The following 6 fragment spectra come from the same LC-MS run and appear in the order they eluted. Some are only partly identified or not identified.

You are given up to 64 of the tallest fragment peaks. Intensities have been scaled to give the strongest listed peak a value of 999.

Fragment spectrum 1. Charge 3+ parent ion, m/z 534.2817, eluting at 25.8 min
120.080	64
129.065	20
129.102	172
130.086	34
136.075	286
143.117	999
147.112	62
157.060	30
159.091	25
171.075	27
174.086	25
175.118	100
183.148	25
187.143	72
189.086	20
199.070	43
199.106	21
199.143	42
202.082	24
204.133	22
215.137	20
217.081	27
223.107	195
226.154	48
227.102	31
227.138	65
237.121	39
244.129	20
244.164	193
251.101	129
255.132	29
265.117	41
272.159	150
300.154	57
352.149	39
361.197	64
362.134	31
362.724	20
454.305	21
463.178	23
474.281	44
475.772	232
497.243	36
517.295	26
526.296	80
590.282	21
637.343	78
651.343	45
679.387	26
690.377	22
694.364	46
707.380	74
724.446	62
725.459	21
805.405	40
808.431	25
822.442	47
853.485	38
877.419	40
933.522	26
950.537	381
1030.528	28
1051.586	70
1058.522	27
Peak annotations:
- 147.112: y1 +K
- 244.164: y2 +P
- 454.305: y4 +PL
- 724.446: y6 +NR
- 362.724: y6++
- 853.485: y7 +E
- 950.537: y8 +P
- 475.772: y8++
- 1051.586: y9 +T
- 526.296: y9++
- 651.343: y11++ +SY
- 300.154: b2 +[Carbamidomethyl]-LE
- 129.102: y1-H2O
- 130.086: y1-NH3
- 226.154: y2-H2O
- 227.138: y2-NH3
- 517.295: y9-H2O++
- 143.117: a1
- 272.159: a2
- 189.086: internal ES-CO
- 199.070: internal ES-H2O
- 199.106: internal TP
- 217.081: internal ES
- 223.107: internal SY-CO
- 227.102: internal PE
- 237.121: internal YT-CO
- 251.101: internal SY
- 265.117: internal YT
- 352.149: internal SYT
- 497.243: internal PENR
- 707.380: internal PENRPL
- 136.075: imm. Y
Suggested sequence: [Carbamidomethyl]-LESYTPENRPLPK
Assignment confidence: 0.50
Other possibilities: LE[Carbamidomethyl]SYTPENRPLPK - 0.20; other - 0.30

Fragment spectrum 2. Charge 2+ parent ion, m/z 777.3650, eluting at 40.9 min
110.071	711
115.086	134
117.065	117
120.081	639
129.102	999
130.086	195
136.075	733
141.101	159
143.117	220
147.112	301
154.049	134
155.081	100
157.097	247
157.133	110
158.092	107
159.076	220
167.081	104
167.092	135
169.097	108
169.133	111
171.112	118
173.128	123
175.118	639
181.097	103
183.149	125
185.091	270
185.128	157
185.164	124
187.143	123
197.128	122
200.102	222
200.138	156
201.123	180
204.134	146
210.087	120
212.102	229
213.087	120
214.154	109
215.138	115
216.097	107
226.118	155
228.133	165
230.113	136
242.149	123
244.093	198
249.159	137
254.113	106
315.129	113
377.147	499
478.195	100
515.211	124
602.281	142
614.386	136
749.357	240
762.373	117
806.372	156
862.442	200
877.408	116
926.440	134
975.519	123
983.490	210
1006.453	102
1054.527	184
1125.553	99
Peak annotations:
- 175.118: y1 +R
- 926.440: y8
- 185.091: b2 +SP
- 515.211: b5 +SGE[Carbamidomethyl]
- 158.092: y1-NH3
- 749.357: y7-CH4SO
- 862.442: y8-CH4SO
- 975.519: y9-CH4SO
- 167.081: b2-H2O
- 254.113: b3-H2O
- 157.097: a2
- 120.081: imm. F
Suggested sequence: SPSGE[Carbamidomethyl]IIFGGETM[Oxidation]R
Assignment confidence: 0.35
Other possibilities: other - 0.65

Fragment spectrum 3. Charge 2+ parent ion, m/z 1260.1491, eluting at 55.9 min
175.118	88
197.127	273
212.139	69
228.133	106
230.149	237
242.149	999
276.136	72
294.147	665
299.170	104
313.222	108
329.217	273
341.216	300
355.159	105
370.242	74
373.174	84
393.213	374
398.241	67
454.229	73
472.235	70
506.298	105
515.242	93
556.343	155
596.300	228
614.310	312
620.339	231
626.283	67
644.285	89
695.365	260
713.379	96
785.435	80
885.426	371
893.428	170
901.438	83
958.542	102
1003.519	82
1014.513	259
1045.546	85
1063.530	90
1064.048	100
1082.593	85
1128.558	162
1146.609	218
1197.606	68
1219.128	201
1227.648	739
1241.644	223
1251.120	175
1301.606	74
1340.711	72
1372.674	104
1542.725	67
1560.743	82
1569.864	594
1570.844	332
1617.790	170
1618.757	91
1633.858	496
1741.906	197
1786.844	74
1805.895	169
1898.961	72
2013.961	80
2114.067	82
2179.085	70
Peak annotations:
- 294.147: y2 +M[Oxidation]K
- 393.213: y3 +V
- 506.298: y4 +I
- 620.339: y5 +N
- 958.542: y9
- 1045.546: y10 +S
- 1146.609: y11 +T
- 695.365: y13++ +KD
- 1633.858: y15 +PF
- 1805.895: y17 +GD
- 1003.519: y19++ +TV
- 242.149: b3 +AAV
- 341.216: b4 +V
- 398.241: b5 +G
- 614.310: b7 +DT
- 713.379: b8 +V
- 885.426: b10 +GD
- 1372.674: b14
- 1560.743: b16 +TS
- 1617.790: b17 +G
- 893.428: b19++ +PA
- 1898.961: b20 +L
- 1063.530: b22++ +NI
- 230.149: y2-CH4SO
- 276.136: y2-H2O
- 329.217: y3-CH4SO
- 556.343: y5-CH4SO
- 1569.864: y15-CH4SO
- 1741.906: y17-CH4SO
- 2114.067: y21-CH4SO
- 596.300: b7-H2O
- 1542.725: b16-H2O
- 313.222: a4
- 370.242: a5
- 1227.648: prec-CH4SO++
- 1251.120: prec-NH3++
- 228.133: internal LN
- 299.170: internal ALN
Suggested sequence: AAVVGDTVGDPFKDTSGPALNIVM[Oxidation]K as its M+1 isotope
Assignment confidence: 0.99
Other possibilities: none
Modified residues: oxidation on M24 | From protein: H(+)-exporting diphosphatase (A0A172E6W5)

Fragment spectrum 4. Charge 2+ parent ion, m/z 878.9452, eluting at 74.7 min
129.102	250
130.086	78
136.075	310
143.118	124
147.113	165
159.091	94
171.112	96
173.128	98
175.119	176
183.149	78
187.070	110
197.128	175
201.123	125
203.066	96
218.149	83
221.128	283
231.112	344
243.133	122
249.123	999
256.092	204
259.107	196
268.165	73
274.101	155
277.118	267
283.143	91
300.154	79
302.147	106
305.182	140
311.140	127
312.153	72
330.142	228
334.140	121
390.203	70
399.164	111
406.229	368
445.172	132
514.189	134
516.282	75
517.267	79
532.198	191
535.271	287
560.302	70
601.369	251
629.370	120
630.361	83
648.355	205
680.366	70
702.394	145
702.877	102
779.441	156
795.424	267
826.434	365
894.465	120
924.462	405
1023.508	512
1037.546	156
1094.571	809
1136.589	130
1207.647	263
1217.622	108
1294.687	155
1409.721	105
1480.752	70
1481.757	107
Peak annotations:
- 147.113: y1 +K
- 218.149: y2 +A
- 305.182: y3 +S
- 406.229: y4 +T
- 535.271: y5 +E
- 648.355: y6 +L
- 795.424: y7 +F
- 924.462: y8 +E
- 1037.546: y9 +I
- 1094.571: y10 +G
- 1207.647: y11 +L
- 1294.687: y12 +S
- 1409.721: y13 +D
- 1480.752: y14 +A
- 277.118: b2 +EF
- 129.102: y1-H2O
- 130.086: y1-NH3
- 201.123: y2-NH3
- 259.107: b2-H2O
- 330.142: b3-H2O
- 445.172: b4-H2O
- 532.198: b5-H2O
- 249.123: a2
- 143.118: internal LG-CO
- 171.112: internal LG
- 187.070: internal AD
- 203.066: internal DS
- 243.133: internal IE
- 256.092: internal ADS-H2O
- 274.101: internal ADS
- 300.154: internal GIE
- 334.140: internal FAD
- 390.203: internal IEF
- 1481.757: y14 M+1
Suggested sequence: EFADSLGIEFLETSAK
Assignment confidence: 0.90
Other possibilities: none
Modified residues: none | Mass error: +10.9 ppm | From protein: Uncharacterized protein (PTTT1_LOCUS22837, A0A8J9S6A1)

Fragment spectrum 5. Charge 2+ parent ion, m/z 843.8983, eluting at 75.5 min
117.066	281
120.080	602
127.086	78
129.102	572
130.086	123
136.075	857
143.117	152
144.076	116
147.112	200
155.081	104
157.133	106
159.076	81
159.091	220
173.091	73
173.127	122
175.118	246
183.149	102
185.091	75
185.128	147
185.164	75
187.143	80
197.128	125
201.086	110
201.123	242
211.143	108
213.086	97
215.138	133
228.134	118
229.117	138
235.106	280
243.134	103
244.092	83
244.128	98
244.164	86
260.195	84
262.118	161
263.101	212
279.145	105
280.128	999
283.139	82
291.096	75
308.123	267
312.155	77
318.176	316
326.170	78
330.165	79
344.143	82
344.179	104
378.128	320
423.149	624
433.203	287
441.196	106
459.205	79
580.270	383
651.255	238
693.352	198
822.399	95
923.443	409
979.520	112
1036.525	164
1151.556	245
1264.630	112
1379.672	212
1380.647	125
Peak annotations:
- 147.112: y1 +K
- 318.176: y3 +GN
- 433.203: y4 +D
- 580.270: y5 +F
- 693.352: y6 +I
- 822.399: y7 +E
- 923.443: y8 +T
- 1036.525: y9 +I
- 1151.556: y10 +D
- 1264.630: y11 +L
- 1379.672: y12 +D
- 308.123: b2 +[Carbamidomethyl]-SY
- 423.149: b3 +D
- 651.255: b5 +LD
- 129.102: y1-H2O
- 130.086: y1-NH3
- 244.128: y2-NH3
- 117.066: a1
- 280.128: a2
- 187.143: internal IT-CO
- 197.128: internal IT-H2O
- 201.123: internal DL-CO
- 215.138: internal IT
- 229.117: internal DL
- 235.106: internal FD-CO
- 243.134: internal EI
- 263.101: internal FD
- 312.155: internal DIT-H2O
- 326.170: internal ITE-H2O
- 330.165: internal DIT
- 344.143: internal DLD
- 344.179: internal ITE
- 459.205: internal DITE
- 120.080: imm. F
- 136.075: imm. Y
Suggested sequence: [Carbamidomethyl]-SYDLDITEIFDGNK
Assignment confidence: 0.60
Other possibilities: other - 0.40

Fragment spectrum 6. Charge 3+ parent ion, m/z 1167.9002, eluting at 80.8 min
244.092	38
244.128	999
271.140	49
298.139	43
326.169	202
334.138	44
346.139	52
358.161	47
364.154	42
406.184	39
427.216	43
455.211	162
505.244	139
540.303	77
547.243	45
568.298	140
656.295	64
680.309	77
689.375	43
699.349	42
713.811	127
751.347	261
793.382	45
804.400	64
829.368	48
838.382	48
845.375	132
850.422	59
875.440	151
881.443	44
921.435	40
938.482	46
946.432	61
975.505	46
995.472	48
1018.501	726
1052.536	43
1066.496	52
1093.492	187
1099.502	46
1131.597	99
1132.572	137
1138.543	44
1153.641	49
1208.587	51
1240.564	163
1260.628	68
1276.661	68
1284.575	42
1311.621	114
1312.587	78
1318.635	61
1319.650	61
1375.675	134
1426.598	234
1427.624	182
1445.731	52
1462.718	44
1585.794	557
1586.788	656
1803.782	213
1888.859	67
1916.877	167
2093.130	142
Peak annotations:
- 680.309: y6
- 751.347: y7 +A
- 850.422: y8 +V
- 921.435: y9 +A
- 1018.501: y10 +P
- 1131.597: y11 +L
- 1260.628: y12 +E
- 1375.675: y13 +D
- 1585.794: y15 +PL
- 505.244: b5
- 845.375: b8 +PQD
- 946.432: b9 +T
- 1093.492: b10 +F
- 547.243: b10++
- 1240.564: b11 +F
- 1311.621: b12 +A
- 656.295: b12++
- 1426.598: b13 +N[Deamidated]
- 713.811: b13++
- 1803.782: b16 +FTE
- 1916.877: b17 +I
- 244.092: b3-H2O
- 829.368: b15-NH3++
- 326.169: internal PLD
- 334.138: internal FAN[Deamidated]
- 358.161: internal LDE
- 455.211: internal PLDE
- 568.298: internal PLDEL
- 1586.788: y15 M+1
Suggested sequence: SSSSRPQDTFFAN[Deamidated]FTEIPLDELPAVASESTEK
Assignment confidence: 0.85
Other possibilities: other - 0.15
Modified residues: deamidation on N13 | Mass error: +9.0 ppm | From protein: SAP domain-containing protein (PHATRDRAFT_43037, B7FQE7)

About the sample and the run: The origin of the sample is Phaeodactylum tricornutum. Conditions of this sample: material: cells. Cleaved with trypsin. The spectra were recorded on Q Exactive Plus.